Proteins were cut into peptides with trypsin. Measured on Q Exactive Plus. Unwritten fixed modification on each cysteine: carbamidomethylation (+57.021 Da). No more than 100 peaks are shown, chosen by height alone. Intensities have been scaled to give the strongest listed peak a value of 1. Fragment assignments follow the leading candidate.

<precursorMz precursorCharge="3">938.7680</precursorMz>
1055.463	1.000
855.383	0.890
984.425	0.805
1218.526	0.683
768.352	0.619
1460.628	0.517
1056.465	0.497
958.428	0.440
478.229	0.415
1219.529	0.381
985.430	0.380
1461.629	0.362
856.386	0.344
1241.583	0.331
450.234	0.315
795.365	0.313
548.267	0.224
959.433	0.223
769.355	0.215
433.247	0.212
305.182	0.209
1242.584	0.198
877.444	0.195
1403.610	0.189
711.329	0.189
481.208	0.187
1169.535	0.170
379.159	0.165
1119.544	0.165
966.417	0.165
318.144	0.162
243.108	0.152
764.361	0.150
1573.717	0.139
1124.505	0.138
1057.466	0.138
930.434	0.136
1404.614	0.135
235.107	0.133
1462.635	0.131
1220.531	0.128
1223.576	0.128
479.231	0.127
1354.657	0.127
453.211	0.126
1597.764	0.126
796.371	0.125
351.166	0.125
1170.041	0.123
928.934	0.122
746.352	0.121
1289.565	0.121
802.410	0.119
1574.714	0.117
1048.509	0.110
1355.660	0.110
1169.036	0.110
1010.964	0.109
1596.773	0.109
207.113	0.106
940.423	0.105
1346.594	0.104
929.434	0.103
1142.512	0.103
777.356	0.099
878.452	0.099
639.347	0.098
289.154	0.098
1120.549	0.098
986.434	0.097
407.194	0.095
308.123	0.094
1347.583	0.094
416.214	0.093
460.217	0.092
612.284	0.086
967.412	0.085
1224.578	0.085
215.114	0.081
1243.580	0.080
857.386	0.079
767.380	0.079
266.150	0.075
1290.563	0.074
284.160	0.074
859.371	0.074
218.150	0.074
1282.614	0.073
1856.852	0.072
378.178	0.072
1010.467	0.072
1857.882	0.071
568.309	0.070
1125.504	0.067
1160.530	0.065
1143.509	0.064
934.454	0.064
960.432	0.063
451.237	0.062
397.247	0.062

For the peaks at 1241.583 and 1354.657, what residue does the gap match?
gap=113.074; residue=leucine or isoleucine (L/I); residue mass=113.084

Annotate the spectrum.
[(218.150, "y_2"), (305.182, "y_3"), (548.267, "y_5"), (711.329, "y_6"), (768.352, "y_7"), (855.383, "y_8"), (984.425, "y_9"), (1218.526, "y_11"), (1289.565, "y_12"), (1346.594, "y_13"), (1403.610, "y_14"), (1460.628, "y_15"), (1573.717, "y_16"), (1856.852, "y_19"), (928.934, "y_19(2+)"), (1010.467, "y_20(2+)"), (1169.036, "y_23(2+)"), (478.229, "b_5"), (795.365, "b_8"), (958.428, "b_9"), (1142.512, "b_11"), (1241.583, "b_12"), (1354.657, "b_13"), (1596.773, "b_17"), (416.214, "y_4-NH3"), (966.417, "y_9-H2O"), (460.217, "b_5-H2O"), (777.356, "b_8-H2O"), (940.423, "b_9-H2O"), (1124.505, "b_11-H2O"), (1223.576, "b_12-H2O"), (450.234, "a_5"), (930.434, "a_9"), (207.113, "internal-AY-CO"), (235.107, "internal-AY"), (243.108, "internal-GGGA"), (266.150, "internal-PSV-H2O"), (284.160, "internal-PSV"), (308.123, "internal-SGY"), (318.144, "internal-GYP"), (379.159, "internal-ASGY"), (397.247, "internal-PSVI"), (481.208, "internal-YPGY"), (451.237, "a_5 isotope"), (479.231, "b_5 isotope"), (769.355, "y_7 isotope"), (796.371, "b_8 isotope"), (856.386, "y_8 isotope"), (857.386, "y_8 2nd isotope"), (929.434, "y_19(2+) isotope"), (959.433, "b_9 isotope"), (960.432, "b_9 2nd isotope"), (967.412, "y_9-H2O isotope"), (985.430, "y_9 isotope"), (986.434, "y_9 2nd isotope"), (1010.964, "y_20(2+) isotope"), (1125.504, "b_11-H2O isotope"), (1143.509, "b_11 isotope"), (1169.535, "y_23(2+) isotope"), (1170.041, "y_23(2+) 2nd isotope"), (1219.529, "y_11 isotope"), (1220.531, "y_11 2nd isotope"), (1224.578, "b_12-H2O isotope"), (1242.584, "b_12 isotope"), (1243.580, "b_12 2nd isotope"), (1290.563, "y_12 isotope"), (1355.660, "b_13 isotope"), (1404.614, "y_14 isotope"), (1461.629, "y_15 isotope"), (1462.635, "y_15 2nd isotope"), (1574.714, "y_16 isotope"), (1597.764, "b_17 isotope")]

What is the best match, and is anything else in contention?
1. VASGYPGYYPSVIGGGAYAESGYDQSAK, probability 99%

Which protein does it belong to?
Uncharacterized protein (NEZAVI_LOCUS13122, A0A9P0MRR1), residues 73 to 100.